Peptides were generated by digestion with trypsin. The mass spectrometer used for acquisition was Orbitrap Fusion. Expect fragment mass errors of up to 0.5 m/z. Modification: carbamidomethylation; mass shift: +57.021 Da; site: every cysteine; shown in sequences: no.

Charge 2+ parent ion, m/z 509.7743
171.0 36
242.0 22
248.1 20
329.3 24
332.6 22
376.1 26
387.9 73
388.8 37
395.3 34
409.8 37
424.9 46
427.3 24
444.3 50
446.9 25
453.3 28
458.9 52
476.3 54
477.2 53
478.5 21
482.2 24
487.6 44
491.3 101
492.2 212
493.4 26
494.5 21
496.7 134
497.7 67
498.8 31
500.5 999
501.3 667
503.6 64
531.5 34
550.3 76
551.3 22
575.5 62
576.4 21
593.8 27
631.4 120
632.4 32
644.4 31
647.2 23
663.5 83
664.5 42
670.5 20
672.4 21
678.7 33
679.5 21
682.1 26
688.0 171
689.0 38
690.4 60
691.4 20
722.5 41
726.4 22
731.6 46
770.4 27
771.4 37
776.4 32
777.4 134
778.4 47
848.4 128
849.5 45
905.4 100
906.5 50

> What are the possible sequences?
LGASDVEVTK
Conf.: high

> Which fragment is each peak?
y2 (248.1) | y4 (476.3) | y6 (690.4) | y7 (777.4) | y8 (848.4) | y9 (905.4) | b2 (171.0) | b8 (771.4) | a7 (644.4) | p-H2O++ (500.5) | y6 iso1 (691.4) | y7 iso1 (778.4) | y8 iso1 (849.5) | y9 iso1 (906.5)

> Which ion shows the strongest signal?
mz=500.5; ion=p-H2O++; description=the whole peptide after loss of water

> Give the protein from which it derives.
NADP-dependent oxidoreductase domain-containing protein (KP509_06G005500, A0A8T2UD64), residues 76 to 85.